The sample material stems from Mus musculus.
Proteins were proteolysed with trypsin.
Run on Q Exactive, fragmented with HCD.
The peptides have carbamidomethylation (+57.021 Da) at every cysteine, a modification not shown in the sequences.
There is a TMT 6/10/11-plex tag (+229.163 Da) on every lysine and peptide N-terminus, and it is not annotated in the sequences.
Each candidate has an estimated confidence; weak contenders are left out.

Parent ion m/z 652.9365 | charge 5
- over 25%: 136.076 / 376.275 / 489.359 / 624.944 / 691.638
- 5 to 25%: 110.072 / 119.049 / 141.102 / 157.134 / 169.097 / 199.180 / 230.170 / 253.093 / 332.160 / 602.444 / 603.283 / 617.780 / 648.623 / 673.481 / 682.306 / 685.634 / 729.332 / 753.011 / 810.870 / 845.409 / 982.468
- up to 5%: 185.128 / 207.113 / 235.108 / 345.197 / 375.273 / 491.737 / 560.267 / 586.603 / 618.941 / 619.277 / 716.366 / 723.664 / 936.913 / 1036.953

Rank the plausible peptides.
- DEELEHHDTGLDHDAELAPAYALLK: 99%

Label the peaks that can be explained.
376.275 y1; 489.359 y2; 602.444 y3; 673.481 y4; 345.197 b1; 603.283 b3; 716.366 b4; 845.409 b5; 982.468 b6; 491.737 b6++; 560.267 b7++; 617.780 b8++; 810.870 b12++; 586.603 b13+++; 936.913 b14++; 624.944 b14+++; 648.623 b15+++; 1036.953 b16++; 691.638 b16+++; 729.332 b17+++; 753.011 b18+++; 141.102 internal AP-CO; 157.134 internal LA-CO; 169.097 internal AP; 185.128 internal LA; 207.113 internal AY-CO; 235.108 internal AY; 253.093 internal HD; 332.160 internal PAY; 110.072 imm H; 136.076 imm Y; 230.170 intact tag

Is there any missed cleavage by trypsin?
Missed sites: 0.

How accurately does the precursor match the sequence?
We calculate m/z 652.9353, so the error is +1.8 ppm.

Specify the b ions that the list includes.
b1, b3, b4, b5, b6, b7, b8, b12, b13, b14, b15, b16, b17 and b18.